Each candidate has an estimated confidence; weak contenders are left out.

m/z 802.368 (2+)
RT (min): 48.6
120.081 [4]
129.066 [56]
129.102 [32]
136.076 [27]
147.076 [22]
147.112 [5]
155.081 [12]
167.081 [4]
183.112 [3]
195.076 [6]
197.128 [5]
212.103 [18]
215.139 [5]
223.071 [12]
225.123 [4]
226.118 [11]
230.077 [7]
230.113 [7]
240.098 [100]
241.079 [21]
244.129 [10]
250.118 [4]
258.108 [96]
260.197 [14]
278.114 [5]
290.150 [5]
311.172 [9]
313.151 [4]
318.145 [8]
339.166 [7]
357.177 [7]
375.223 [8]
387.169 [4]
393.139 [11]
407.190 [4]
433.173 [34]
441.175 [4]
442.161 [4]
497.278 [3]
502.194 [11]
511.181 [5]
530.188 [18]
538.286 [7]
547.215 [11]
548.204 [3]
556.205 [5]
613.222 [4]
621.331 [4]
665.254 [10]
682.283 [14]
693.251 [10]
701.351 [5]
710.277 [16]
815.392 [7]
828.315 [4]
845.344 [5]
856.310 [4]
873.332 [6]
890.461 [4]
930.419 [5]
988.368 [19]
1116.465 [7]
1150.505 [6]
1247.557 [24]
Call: EQVPGYDNYYDKL (prob. 0.99)
Modified residues: none | Elemental formula: C73H102N16O25 | Calculated mass: 1602.7202 Da | Explained intensity: 59% | Bond coverage: 9 of 12 | Order taken from the database: E1-Q2, G5-Y6, K12-L13
Peak assignments:
  260.197 y2
  375.223 y3
  538.286 y4
  701.351 y5
  815.392 y6
  930.419 y7
  1150.505 y9
  1247.557 y10
  258.108 b2
  357.177 b3
  240.098 b2-H2O
  241.079 b2-NH3
  339.166 b3-H2O
  230.113 a2
  155.081 internal-PG
  197.128 internal-VP
  230.077 internal-DN
  244.129 internal-DK
  250.118 internal-NY-CO
  278.114 internal-NY
  318.145 internal-PGY
  393.139 internal-YDN
  407.190 internal-YDK
  433.173 internal-PGYD
  441.175 internal-NYY
  442.161 internal-YYD
  547.215 internal-PGYDN
  556.205 internal-YDNY
  710.277 internal-PGYDNY
  136.076 imm(Y)

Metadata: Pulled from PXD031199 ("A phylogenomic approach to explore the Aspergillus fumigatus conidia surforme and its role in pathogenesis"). Experimental condition: material: conidial surface peptides (trypsin shaving); medium: potato dextrose agar. Peptides were produced with trypsin as the protease. Tandem mass spectra were obtained on Q Exactive HF.